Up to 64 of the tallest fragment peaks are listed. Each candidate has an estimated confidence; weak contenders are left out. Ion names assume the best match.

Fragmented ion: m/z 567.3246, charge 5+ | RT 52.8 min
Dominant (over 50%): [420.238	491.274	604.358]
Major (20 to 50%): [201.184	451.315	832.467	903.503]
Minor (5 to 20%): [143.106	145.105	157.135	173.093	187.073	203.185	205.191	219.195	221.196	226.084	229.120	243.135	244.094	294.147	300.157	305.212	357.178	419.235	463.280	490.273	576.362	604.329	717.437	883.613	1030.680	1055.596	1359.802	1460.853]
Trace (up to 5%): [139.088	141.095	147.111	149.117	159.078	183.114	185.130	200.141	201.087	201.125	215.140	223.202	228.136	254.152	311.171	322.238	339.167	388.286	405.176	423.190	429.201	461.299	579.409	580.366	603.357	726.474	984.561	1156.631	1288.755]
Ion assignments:
201.087 → internal-AE
305.212 → intact tag
339.167 → internal-LEN-H2O
357.178 → internal-LEN
420.238 → b1+
451.315 → y1+
463.280 → a2+
491.274 → b2+
576.362 → a3+
580.366 → y4++
604.358 → b3+
717.437 → b4+
832.467 → b5+
883.613 → y2+
903.503 → b6+
1030.680 → y3+
1288.755 → y5+
1359.802 → y6+
1460.853 → y7+
Proposed peptides:
1) (+304.21)-DAILDALENLTAEEFK(+304.21)K(+304.21)	0.99
Molecular formula: C106[13C]21H210N29[15N]3O39; Calculated mass: 2831.6049 Da; Mass error: -6.4 ppm; Intensity explained: 60%; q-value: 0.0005; Taxon: Felis catus; Stretches of unproven order: L7-L10

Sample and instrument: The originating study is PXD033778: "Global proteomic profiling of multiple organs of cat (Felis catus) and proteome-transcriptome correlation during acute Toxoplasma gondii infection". The sample was obtained from Felis catus. Recorded for this sample: time: 7 days post-infection. The proteins underwent trypsin digestion. The measurements were made on TripleTOF 5600.